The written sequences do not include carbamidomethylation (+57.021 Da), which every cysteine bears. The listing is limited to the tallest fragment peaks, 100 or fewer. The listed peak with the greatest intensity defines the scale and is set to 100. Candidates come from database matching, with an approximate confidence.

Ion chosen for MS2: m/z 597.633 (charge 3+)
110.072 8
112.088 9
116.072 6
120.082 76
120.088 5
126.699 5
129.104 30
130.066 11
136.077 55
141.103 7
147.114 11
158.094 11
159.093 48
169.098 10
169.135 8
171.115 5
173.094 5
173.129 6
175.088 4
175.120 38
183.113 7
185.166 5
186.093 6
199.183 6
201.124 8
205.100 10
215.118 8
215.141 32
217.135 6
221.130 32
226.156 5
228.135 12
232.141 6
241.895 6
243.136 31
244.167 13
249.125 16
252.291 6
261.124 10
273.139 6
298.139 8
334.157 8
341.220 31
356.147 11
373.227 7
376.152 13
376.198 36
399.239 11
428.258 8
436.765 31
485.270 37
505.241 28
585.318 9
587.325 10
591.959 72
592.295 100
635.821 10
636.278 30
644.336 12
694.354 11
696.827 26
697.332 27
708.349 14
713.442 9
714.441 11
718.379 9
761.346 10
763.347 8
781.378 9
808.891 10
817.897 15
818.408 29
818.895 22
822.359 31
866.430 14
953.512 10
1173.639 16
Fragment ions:
ion	m/z
y1 +R	175.120
y2 +G	232.141
y4 +GS	376.198
y5 +E	505.241
y6 +M	636.278
y7 +W	822.359
y11²⁺	696.827
y12²⁺ +E	761.346
y13²⁺ +L	817.897
b3 +RLE	399.239
b4 +W	585.318
b7²⁺ +LRD	485.270
b10²⁺ +WME	708.349
b13²⁺ +GSG	808.891
y1-NH3	158.094
y2-NH3	215.118
precursor-NH3³⁺	591.959
immonium R-NH3	112.088
immonium W	159.093
precursor-NH3³⁺ M+1	592.295
y11²⁺ M+1	697.332
Candidate: RLEWLRDWMEGSGR
ID confidence: 99%
Close rivals: n/a
Matched intensity: 43% | Bond coverage: 10 of 13 | Species: Homo sapiens | Stretches of unproven order: L5-D7, G11-S12

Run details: This one is from Homo sapiens. Fragmentation technique: HCD.